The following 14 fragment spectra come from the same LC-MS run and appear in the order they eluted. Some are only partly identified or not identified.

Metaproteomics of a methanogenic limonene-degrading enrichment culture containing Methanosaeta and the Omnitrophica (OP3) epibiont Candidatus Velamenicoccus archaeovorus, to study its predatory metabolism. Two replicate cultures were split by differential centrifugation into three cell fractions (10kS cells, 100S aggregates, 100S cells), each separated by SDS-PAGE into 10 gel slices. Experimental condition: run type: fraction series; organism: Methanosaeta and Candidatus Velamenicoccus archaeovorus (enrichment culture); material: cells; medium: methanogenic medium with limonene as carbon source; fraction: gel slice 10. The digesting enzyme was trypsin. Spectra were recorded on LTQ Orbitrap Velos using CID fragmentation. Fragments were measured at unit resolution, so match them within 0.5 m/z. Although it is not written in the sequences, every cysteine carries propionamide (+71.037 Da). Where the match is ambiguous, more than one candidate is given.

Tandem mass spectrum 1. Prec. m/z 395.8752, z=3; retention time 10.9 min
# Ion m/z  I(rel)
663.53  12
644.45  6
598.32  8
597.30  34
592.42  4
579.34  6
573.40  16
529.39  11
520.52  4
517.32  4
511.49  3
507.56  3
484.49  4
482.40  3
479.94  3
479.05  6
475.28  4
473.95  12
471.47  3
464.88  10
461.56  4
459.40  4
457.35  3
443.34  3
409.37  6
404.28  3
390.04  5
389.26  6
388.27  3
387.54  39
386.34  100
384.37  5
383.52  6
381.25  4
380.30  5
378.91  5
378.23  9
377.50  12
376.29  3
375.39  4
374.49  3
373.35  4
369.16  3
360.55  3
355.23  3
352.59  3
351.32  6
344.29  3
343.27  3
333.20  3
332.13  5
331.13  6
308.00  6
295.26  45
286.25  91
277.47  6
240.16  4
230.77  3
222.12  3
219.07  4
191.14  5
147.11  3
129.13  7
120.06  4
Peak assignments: y1 (147.11), b2 (240.16), y5++ (295.26), b3 (369.16), y8-H2O++ (464.88), y8++ (473.95), b4 (482.40), b5 (597.30), b5 M+1 (598.32)
Proposed sequence: (pyro)-QKELDEKNAK (prob. 95%)
Formula: C50H84N14O19
Mass error: +0.0 ppm
Order not fixed by the main ion series: Q1-K2, E6-A9

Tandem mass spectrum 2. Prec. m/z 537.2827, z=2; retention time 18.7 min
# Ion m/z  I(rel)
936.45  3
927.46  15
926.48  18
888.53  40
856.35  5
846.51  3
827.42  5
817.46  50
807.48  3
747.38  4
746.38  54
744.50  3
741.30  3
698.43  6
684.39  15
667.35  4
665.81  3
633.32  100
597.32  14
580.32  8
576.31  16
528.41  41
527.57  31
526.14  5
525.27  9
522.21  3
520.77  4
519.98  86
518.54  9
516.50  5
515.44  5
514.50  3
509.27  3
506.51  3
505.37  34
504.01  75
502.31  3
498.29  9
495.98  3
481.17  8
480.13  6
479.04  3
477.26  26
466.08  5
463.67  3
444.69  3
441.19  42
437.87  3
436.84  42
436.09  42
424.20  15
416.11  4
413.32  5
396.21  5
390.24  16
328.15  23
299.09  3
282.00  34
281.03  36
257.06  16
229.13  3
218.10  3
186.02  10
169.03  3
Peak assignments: b2 (229.13), b3 (328.15), y3 (390.24), a4 (413.32), b4 (441.19), precursor-H2O++ (528.41), y5 (633.32), b6-NH3 (667.35), b6 (684.39), y6 (746.38), y6 M+1 (747.38), y7-H2O (827.42)
Proposed sequence: IDVIDQSQR (prob. 85%) / other (prob. 15%)
Formula: C44H76N14O17
Mass error: -0.4 ppm
Order not fixed by the main ion series: I1-D2, D5-Q6, S7-R9

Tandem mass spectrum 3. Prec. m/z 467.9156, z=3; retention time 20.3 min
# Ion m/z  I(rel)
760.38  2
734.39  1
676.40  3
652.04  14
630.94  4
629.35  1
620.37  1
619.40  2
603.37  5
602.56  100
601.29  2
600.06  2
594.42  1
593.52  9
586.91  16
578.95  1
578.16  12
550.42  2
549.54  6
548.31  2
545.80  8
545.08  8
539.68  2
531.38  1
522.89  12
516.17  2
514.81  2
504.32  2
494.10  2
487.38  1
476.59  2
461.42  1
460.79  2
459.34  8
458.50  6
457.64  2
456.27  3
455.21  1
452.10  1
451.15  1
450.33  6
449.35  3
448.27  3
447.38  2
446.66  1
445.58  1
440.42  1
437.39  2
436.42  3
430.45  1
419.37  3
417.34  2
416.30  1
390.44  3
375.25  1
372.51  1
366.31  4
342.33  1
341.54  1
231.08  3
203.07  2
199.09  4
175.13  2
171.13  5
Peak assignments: a2 (171.13), b2 (199.09), b8++ (436.42), y10++ (545.08), y11-H2O++ (593.52), y11++ (602.56), y12++ (652.04)
Proposed sequence: VVDTQEKADALGR (prob. 55%) / other (prob. 45%)

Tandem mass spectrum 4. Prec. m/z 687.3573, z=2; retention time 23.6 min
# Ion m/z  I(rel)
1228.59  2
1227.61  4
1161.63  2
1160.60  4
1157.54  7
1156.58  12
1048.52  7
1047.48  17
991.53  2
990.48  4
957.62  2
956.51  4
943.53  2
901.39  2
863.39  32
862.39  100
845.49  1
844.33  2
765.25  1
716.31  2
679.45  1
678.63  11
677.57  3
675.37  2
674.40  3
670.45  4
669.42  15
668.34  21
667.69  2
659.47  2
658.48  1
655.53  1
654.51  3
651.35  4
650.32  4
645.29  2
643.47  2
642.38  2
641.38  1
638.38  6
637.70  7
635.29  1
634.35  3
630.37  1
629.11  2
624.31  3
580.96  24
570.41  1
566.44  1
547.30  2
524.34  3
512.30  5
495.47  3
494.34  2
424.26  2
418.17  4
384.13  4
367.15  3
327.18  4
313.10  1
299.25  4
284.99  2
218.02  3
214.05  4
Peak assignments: b2 (214.05), y2 (218.02), a3 (299.25), b3 (327.18), b4-NH3 (367.15), b4 (384.13), y4 (418.17), b5-H2O (494.34), b5 (512.30), y10++ (524.34), y5 (547.30), y11++ (580.96), y6 (634.35), y6 M+1 (635.29), precursor-H2O++ (678.63), y8-H2O (844.33), y8-H2O M+1 (845.49), y8 (862.39), y8 M+1 (863.39), b9 (956.51), b9 M+1 (957.62), y9 (990.48), y9 M+1 (991.53), y10 (1047.48), y10 M+1 (1048.52), b11 (1156.58), b11 M+1 (1157.54), y11 (1160.60), y11 M+1 (1161.63), b12 (1227.61), b12 M+1 (1228.59)
Proposed sequence: VNLGKPMSEAEAK (prob. 99%)
Formula: C58H100N16O20S
Mass error: -1.5 ppm
Order not fixed by the main ion series: V1-N2, P6-M7, A10-E11

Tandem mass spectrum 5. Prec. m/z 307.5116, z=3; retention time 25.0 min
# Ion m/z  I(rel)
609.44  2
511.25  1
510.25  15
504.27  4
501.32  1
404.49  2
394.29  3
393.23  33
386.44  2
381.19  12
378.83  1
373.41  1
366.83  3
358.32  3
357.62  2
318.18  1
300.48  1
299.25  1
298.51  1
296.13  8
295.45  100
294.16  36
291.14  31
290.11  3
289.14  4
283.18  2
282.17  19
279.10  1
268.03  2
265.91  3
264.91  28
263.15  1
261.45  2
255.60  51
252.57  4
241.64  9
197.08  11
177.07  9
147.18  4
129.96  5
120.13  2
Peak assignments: immonium F (120.13), y1 (147.18), y3++ (197.08), b4-H2O++ (255.60), b4++ (264.91), y2 (294.16), b3-H2O (381.19), y3 (393.23), y3 M+1 (394.29), y4-H2O (504.27), b4-H2O (510.25), b4-H2O M+1 (511.25)
Proposed sequence: ERIEVFK (prob. 90%)
Formula: C42H69N11O12
Mass error: +0.3 ppm
Order not fixed by the main ion series: E1-E4

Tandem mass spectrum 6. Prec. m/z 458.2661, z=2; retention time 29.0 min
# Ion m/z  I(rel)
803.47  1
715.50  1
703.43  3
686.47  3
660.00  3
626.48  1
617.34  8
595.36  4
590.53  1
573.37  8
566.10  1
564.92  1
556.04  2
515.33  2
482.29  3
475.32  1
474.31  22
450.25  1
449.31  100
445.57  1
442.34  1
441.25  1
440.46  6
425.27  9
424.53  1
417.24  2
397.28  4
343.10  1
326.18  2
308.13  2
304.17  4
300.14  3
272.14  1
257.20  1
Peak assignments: y2 (304.17), b4-NH3 (425.27), precursor-H2O++ (449.31), y4 (474.31), y4 M+1 (475.32), b5-NH3 (482.29), y5 (573.37), b6-NH3 (595.36), y6 (686.47)
Proposed sequence: QTIVGLER (prob. 95%)
Formula: C39H70N12O13
Mass error: -1.0 ppm
Order not fixed by the main ion series: Q1-T2, G5-L6, E7-R8

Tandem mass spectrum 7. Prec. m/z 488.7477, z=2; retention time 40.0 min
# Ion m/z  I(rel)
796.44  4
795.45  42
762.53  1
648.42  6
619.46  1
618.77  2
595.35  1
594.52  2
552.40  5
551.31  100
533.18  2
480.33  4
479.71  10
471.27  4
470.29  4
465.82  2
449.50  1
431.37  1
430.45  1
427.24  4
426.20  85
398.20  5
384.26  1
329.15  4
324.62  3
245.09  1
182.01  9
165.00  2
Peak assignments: no ion series assigned
Proposed sequence: unknown

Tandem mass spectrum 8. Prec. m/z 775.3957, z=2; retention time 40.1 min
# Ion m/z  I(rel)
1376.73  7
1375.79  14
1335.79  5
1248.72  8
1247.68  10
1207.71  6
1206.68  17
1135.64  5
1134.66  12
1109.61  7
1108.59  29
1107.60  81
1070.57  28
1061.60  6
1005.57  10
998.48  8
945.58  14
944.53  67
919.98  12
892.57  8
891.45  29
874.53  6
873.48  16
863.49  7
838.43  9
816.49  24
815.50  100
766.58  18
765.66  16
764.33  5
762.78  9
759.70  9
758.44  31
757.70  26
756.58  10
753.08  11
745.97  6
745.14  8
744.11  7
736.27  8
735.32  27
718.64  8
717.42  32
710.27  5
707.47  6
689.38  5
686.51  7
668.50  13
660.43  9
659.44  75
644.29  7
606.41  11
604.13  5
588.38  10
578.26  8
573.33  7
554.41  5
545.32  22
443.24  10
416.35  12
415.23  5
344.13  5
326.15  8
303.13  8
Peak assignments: no ion series assigned
Proposed sequence: unknown

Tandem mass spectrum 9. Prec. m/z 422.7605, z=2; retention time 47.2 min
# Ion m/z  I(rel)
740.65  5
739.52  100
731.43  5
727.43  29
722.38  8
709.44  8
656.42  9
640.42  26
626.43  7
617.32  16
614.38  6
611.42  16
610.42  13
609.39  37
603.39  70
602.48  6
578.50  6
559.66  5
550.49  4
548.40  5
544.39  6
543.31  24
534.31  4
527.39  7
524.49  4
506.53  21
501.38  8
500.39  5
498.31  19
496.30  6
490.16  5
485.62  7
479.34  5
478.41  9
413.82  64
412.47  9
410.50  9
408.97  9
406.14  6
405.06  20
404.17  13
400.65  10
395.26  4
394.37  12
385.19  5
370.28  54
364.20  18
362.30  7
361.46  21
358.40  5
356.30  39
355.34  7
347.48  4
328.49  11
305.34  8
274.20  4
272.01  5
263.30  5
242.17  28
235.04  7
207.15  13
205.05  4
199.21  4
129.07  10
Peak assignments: y2 (205.05), b2 (242.17), b3 (355.34), b7++ (370.28), b4-H2O (394.37), b4 (412.47), precursor-H2O++ (413.82), y5 (490.16), b5 (527.39), y6 (603.39), b6 (640.42), b7-NH3 (722.38), y7 (731.43), b7 (739.52), b7 M+1 (740.65)
Proposed sequence: LKIGDLVS (prob. 90%)
Formula: C38H69N9O12
Mass error: -0.1 ppm
Order not fixed by the main ion series: none

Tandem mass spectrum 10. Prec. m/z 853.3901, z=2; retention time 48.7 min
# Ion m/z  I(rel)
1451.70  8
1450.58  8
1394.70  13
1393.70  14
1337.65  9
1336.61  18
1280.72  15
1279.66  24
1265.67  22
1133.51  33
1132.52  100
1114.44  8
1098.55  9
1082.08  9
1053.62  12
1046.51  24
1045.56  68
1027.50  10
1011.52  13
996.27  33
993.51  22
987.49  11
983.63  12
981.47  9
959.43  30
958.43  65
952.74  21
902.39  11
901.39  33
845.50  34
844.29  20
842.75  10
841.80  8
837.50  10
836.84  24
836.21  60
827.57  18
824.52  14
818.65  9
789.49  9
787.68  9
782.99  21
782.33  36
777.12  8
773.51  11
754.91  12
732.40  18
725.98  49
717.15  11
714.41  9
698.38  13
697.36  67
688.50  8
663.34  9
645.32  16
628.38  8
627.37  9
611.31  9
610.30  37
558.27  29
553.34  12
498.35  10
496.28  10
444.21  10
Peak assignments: no ion series assigned
Proposed sequence: unknown

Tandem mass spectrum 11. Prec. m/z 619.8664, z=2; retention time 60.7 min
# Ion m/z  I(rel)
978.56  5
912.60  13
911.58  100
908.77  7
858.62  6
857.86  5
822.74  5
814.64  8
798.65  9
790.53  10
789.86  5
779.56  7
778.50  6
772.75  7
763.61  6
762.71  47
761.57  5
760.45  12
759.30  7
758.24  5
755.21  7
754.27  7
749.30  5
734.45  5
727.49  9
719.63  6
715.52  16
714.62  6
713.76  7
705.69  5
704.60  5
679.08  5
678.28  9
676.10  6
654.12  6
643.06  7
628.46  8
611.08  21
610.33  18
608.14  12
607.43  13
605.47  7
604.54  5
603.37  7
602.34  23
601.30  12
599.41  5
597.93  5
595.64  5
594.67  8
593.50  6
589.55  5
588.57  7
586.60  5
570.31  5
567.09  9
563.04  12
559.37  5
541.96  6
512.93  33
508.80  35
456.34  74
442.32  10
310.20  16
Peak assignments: b3-H2O (310.20), y4 (442.32), y8++ (456.34), y9++ (512.93), b6-H2O (593.50), precursor-H2O++ (611.08), y5 (628.46), y6 (715.52), b7-H2O (779.56), y8 (911.58), y8 M+1 (912.60)
Proposed sequence: LTIPVSWPVAR (prob. 98%)
Formula: C59H95N15O14
Mass error: -0.0 ppm
Order not fixed by the main ion series: L1-T2, P4-V5, P8-R11

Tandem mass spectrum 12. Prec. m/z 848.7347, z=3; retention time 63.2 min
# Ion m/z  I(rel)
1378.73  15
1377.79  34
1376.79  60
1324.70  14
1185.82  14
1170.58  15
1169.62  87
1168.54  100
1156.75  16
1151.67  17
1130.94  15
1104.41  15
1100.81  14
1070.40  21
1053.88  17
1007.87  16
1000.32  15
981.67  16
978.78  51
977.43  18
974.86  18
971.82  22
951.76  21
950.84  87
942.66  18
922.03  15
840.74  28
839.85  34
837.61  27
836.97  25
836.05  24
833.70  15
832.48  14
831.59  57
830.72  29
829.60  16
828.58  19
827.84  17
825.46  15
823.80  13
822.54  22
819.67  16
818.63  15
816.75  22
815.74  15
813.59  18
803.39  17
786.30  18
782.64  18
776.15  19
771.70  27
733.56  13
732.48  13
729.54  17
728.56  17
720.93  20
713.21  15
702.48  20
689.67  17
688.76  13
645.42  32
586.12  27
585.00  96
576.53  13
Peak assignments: y9++ (585.00), b6 (645.42), b7 (732.48), y6 (828.58), y7 (942.66), y16++ (950.84), y17++ (1000.32), b20++ or b10-NH3 (1104.41), y9 (1168.54), y9 M+1 (1169.62), b21++ (1185.82), y11 (1324.70), b13 (1376.79), b13 M+1 (1377.79)
Proposed sequence: STQDNVSLEM(ox)VGVPENEIFTYR (prob. 90%)
Formula: C109H170N28O40S
Mass error: -1.1 ppm
Order not fixed by the main ion series: S1-N5, L8-V11, G12-V13, P14-E15, E17-Y21

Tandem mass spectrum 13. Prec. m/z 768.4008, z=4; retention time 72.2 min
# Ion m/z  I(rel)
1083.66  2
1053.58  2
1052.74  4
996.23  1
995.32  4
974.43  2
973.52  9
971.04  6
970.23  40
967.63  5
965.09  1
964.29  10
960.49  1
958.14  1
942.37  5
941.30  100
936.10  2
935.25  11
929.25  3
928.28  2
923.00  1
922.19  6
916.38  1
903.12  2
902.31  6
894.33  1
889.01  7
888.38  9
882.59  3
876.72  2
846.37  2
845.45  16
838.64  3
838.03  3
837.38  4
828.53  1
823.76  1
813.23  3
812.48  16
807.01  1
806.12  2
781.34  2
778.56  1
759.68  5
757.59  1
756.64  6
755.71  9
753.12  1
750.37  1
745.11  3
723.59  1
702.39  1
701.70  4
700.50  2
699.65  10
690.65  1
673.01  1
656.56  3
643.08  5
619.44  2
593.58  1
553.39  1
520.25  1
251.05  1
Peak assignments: y11++ (643.08), y6 (656.56), b13++ or y12++ (699.65), y13++ (755.71), y21+++ (812.48), y22+++ (845.45), y23+++ (888.38), y15++ (902.31), y25+++ (941.30), y26-H2O+++ or y26-NH3+++ (964.29), b9 (967.63), y26+++ (970.23), y17++ (995.32), y18++ (1052.74)
Proposed sequence: YSGTEVTTKDGEEYLIVREEDILAIVK (prob. 99%)
Formula: C136H220N32O48
Mass error: -0.5 ppm
Order not fixed by the main ion series: G3-T4, T7-K9, G11-E12, E13-Y14, V17-D21, I22-K27

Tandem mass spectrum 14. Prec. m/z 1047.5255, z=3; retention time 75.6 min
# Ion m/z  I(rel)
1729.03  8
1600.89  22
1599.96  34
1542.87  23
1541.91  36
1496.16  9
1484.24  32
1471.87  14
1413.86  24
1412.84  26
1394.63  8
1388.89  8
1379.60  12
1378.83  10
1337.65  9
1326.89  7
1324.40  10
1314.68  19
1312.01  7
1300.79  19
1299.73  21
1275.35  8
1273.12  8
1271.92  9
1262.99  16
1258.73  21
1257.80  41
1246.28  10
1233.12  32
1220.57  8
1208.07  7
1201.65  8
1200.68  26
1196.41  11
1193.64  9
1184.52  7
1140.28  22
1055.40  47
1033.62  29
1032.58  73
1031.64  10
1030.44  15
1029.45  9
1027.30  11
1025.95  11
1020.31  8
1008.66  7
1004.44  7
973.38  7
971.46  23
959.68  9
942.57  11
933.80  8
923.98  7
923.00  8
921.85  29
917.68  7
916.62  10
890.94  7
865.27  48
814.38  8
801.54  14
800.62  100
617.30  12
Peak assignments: y5 (617.30), y14++ (800.62), y7 (801.54), y15++ (865.27), y8 (916.62), y8 M+1 (917.68), y16++ (921.85), b18++ (942.57), y17++ (971.46), b10 (1032.58), b10 M+1 (1033.62), y19++ (1055.40), y21++ (1140.28), b12 (1200.68), b12 M+1 (1201.65), y23++ (1233.12), y11 (1257.80), y11 M+1 (1258.73), b24++ (1262.99), b13 (1299.73), b13 M+1 (1300.79), y12 (1388.89), b14 (1412.84), b14 M+1 (1413.86), b15 (1541.91), b15 M+1 (1542.87), y14 (1599.96), y14 M+1 (1600.89), y15 (1729.03)
Proposed sequence: AEEIAYGQGLPAVIEPNMPMIDAIVEDVR (prob. 90%)
Formula: C138H222N34O45S2
Mass error: -0.7 ppm
Order not fixed by the main ion series: A1-Y6, G7-Q8, G9-L10, P11-A12, P16-N17, P19-I21, A23-I24, V25-R29